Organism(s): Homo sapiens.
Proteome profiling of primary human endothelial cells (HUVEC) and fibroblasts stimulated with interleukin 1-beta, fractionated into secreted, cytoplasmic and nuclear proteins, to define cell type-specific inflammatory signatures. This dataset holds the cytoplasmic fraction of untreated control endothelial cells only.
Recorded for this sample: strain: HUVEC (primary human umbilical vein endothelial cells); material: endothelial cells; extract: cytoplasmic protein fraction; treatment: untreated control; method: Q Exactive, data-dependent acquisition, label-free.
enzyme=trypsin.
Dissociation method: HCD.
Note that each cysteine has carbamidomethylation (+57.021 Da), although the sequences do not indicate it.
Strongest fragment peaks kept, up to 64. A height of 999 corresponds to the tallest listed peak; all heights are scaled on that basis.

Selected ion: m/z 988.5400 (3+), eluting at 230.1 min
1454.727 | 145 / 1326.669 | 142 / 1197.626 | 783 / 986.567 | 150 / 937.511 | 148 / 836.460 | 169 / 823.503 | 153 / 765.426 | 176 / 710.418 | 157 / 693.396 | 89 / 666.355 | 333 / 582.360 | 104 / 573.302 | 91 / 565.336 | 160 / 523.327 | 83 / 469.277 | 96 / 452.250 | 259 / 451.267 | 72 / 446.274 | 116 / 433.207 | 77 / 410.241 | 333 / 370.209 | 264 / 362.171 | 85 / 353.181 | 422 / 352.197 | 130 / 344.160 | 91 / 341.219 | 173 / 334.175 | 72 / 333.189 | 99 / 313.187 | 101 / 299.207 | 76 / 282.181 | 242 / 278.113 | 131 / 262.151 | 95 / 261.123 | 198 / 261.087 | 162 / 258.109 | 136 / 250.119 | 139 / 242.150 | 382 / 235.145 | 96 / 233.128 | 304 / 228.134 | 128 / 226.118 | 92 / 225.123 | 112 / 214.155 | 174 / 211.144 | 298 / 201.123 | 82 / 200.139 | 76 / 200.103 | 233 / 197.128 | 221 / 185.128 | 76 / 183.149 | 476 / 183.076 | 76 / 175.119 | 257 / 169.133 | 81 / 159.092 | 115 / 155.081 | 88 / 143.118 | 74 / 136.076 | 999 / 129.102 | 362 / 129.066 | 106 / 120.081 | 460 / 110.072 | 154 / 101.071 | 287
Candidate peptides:
* QLQVLAGIYPIAQIQEPYTAVGYLASR at M+1 (highly likely)
Chemical formula: C137H216N34O39
Share of listed intensity explained: 80%
Bonds covered: 18 of 26
Residues the ladder does not order: Q1-L2, A6-G7, P10-I14, P17-Y18, G22-Y23
Fragment assignments:
* 175.119 = y(1)
* 262.151 = y(2)
* 333.189 = y(3)
* 446.274 = y(4)
* 666.355 = y(6)
* 765.426 = y(7)
* 836.460 = y(8)
* 937.511 = y(9)
* 1197.626 = y(11)
* 1326.669 = y(12)
* 1454.727 = y(13)
* 242.150 = b(2)
* 370.209 = b(3)
* 469.277 = b(4)
* 582.360 = b(5)
* 710.418 = b(7)
* 823.503 = b(8)
* 986.567 = b(9)
* 225.123 = b(2)-NH3
* 352.197 = b(3)-H2O
* 353.181 = b(3)-NH3
* 451.267 = b(4)-H2O
* 452.250 = b(4)-NH3
* 565.336 = b(5)-NH3
* 693.396 = b(7)-NH3
* 101.071 = a(1)
* 214.155 = a(2)
* 129.066 = internal AG
* 183.149 = internal PI-CO
* 185.128 = internal LA
* 200.103 = internal AQ
* 200.139 = internal QV-CO
* 211.144 = internal PI
* 228.134 = internal QV
* 233.128 = internal YP-CO
* 258.109 = internal QE
* 261.123 = internal YP
* 282.181 = internal PIA
* 313.187 = internal IAQ
* 334.175 = internal GIY
* 341.219 = internal LQV
* 344.160 = internal PYT-H2O
* 362.171 = internal PYT
* 410.241 = internal PIAQ
* 433.207 = internal PYTA
* 523.327 = internal PIAQI
* 136.076 = Imm-Y